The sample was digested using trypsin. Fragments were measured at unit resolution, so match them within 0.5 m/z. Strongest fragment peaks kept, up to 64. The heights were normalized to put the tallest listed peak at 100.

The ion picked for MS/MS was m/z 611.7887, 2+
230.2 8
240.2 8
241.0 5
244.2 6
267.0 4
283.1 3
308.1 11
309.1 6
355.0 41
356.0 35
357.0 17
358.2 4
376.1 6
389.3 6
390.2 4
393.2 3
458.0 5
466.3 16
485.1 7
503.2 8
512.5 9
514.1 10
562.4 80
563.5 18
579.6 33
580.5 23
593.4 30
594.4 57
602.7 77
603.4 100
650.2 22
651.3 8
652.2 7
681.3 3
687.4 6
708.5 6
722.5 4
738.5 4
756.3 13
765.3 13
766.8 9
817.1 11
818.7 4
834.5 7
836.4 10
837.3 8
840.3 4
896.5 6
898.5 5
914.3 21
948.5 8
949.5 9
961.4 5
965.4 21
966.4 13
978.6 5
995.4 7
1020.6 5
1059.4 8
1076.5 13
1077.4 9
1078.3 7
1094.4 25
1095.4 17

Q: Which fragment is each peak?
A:
230.2,a2
240.2,b2-H2O
389.3,y3
602.7,precursor-H2O^2
650.2,y5
651.3,y5 isotope
687.4,b6
765.3,y6
834.5,b7
836.4,y7
965.4,y8
966.4,y8 isotope
1059.4,b9-NH3
1076.5,b9
1094.4,y9
1095.4,y9 isotope

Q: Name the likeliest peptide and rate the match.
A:
1) KEEADNFNQK, 99%

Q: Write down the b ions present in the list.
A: b6, b7 and b9.